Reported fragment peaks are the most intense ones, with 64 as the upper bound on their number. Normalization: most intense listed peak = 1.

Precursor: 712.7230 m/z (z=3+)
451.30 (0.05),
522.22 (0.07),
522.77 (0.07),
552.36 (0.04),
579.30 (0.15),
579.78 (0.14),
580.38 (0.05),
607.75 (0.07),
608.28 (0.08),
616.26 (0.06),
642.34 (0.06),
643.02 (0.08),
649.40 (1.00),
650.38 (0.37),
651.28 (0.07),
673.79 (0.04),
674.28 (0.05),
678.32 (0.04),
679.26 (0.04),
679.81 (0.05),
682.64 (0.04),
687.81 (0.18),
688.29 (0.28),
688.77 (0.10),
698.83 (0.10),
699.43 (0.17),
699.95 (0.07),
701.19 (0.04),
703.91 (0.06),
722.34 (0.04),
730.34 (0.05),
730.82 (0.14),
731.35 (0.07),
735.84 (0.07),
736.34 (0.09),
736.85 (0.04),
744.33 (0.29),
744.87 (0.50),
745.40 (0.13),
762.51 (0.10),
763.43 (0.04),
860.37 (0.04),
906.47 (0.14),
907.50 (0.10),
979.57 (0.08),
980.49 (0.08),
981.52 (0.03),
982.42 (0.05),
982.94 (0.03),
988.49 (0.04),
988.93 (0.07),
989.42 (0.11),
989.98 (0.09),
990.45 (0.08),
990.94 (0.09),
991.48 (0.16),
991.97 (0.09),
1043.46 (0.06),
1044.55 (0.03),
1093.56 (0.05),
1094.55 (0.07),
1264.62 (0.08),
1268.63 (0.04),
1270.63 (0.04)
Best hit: [+304.2071]-LGGTC[+57.0215]LHNGC[+57.0215]IPTK[+304.2071]
Posterior probability: 99%
Elemental formula: C79[13C]14H156N22[15N]4O26S2
Calculated mass: 2135.1477 Da
Mass error: -0.2 ppm
Matched intensity: 44%
Neutral mass: 2135.147 Da
Order taken from the database: L1-L6, G9-C10
Assignments:
451.30 (0.05) [y1],
522.22 (0.07) [unassigned],
522.77 (0.07) [unassigned],
552.36 (0.04) [y2],
579.30 (0.15) [b8 2+],
579.78 (0.14) [unassigned],
580.38 (0.05) [unassigned],
607.75 (0.07) [unassigned],
608.28 (0.08) [unassigned],
616.26 (0.06) [unassigned],
642.34 (0.06) [unassigned],
643.02 (0.08) [unassigned],
649.40 (1.00) [y3],
650.38 (0.37) [y3 isotope],
651.28 (0.07) [unassigned],
673.79 (0.04) [unassigned],
674.28 (0.05) [unassigned],
678.32 (0.04) [unassigned],
679.26 (0.04) [unassigned],
679.81 (0.05) [unassigned],
682.64 (0.04) [unassigned],
687.81 (0.18) [unassigned],
688.29 (0.28) [b10 2+],
688.77 (0.10) [unassigned],
698.83 (0.10) [unassigned],
699.43 (0.17) [unassigned],
699.95 (0.07) [unassigned],
701.19 (0.04) [unassigned],
703.91 (0.06) [unassigned],
722.34 (0.04) [unassigned],
730.34 (0.05) [unassigned],
730.82 (0.14) [unassigned],
731.35 (0.07) [unassigned],
735.84 (0.07) [unassigned],
736.34 (0.09) [unassigned],
736.85 (0.04) [unassigned],
744.33 (0.29) [unassigned],
744.87 (0.50) [b11 2+],
745.40 (0.13) [unassigned],
762.51 (0.10) [y4],
763.43 (0.04) [y4 isotope],
860.37 (0.04) [unassigned],
906.47 (0.14) [b6],
907.50 (0.10) [b6 isotope],
979.57 (0.08) [y6],
980.49 (0.08) [unassigned],
981.52 (0.03) [unassigned],
982.42 (0.05) [unassigned],
982.94 (0.03) [unassigned],
988.49 (0.04) [unassigned],
988.93 (0.07) [unassigned],
989.42 (0.11) [unassigned],
989.98 (0.09) [unassigned],
990.45 (0.08) [unassigned],
990.94 (0.09) [unassigned],
991.48 (0.16) [unassigned],
991.97 (0.09) [unassigned],
1043.46 (0.06) [b7],
1044.55 (0.03) [b7 isotope],
1093.56 (0.05) [y7],
1094.55 (0.07) [unassigned],
1264.62 (0.08) [unassigned],
1268.63 (0.04) [unassigned],
1270.63 (0.04) [unassigned]

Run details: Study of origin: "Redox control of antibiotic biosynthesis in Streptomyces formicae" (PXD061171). The sample analysed here came from Streptomyces formicae. Enzymatic digestion was performed using trypsin. Instrument: Orbitrap Eclipse (fragmentation by CID). Low-resolution MS/MS; allow 0.5 m/z on fragment masses.